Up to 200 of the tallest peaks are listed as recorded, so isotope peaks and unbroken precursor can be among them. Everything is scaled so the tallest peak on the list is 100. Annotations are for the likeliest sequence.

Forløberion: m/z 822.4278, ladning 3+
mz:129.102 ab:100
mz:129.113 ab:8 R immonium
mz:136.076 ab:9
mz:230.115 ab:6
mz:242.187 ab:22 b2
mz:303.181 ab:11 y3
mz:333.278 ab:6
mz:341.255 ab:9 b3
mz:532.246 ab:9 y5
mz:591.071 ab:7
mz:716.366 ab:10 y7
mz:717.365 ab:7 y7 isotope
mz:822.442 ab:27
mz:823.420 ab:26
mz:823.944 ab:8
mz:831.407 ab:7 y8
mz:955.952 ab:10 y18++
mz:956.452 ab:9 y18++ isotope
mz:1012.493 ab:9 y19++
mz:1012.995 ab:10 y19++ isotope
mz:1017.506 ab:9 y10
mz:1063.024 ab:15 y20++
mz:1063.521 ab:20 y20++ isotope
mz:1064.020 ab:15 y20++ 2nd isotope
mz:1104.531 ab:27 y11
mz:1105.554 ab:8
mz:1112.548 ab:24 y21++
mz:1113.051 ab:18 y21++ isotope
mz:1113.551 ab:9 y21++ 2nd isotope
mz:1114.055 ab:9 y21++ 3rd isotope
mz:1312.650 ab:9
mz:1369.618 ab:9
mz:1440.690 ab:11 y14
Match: LKVTINDIQAHQSSVDALNDAGR (99%)
Mods: none
Calculated monoisotopic mass: 2464.2670 Da
Precursor error: -2.2 ppm
Matched intensity: 56%
Bond coverage: 11 of 22
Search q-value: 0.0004
Residues the ladder does not order: L1-K2, N6-Q9, A10-Q12, S14-V15, A17-L18, N19-D20, A21-R23

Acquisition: Protein cleavage by trypsin. The peptides were measured on Q Exactive HF.